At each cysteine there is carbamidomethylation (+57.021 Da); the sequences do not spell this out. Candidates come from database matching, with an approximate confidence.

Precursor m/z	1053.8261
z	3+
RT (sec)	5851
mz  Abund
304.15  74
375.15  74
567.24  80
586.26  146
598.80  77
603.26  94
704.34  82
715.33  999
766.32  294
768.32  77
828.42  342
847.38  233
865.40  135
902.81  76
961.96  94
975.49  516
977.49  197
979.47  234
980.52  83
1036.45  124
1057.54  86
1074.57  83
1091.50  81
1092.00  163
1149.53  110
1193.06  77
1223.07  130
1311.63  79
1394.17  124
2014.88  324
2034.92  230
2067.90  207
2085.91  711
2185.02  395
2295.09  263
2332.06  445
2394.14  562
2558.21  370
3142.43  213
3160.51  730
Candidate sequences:
* DGTTDLYVLFNAWCKDDAVFLPNEAER, probability 90%
Molecular formula: C141H207N35O46S | Monoisotopic mass: 3158.4655 Da | Precursor error: -2.9 ppm | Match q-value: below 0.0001 | Residues the ladder does not order: D1-T4, D5-L6, N11-D17, P22-R27
Ion assignments:
715.33	y6
828.42	y7
975.49	y8
1074.57	y9
2034.92	y17
1091.50	y18^2
2295.09	y19
2394.14	y20
375.15	b4
603.26	b6
766.32	b7
865.40	b8
2014.88	b17
2085.91	b18
2185.02	b19
2332.06	b20
1223.07	b21^2
1057.54	y9-17
847.38	b8-18
2067.90	b18-18
1092.00	y18^2 M+1

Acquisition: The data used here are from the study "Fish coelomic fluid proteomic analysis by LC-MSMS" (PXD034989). The protease here was trypsin. Note that the instrument was timsTOF Pro.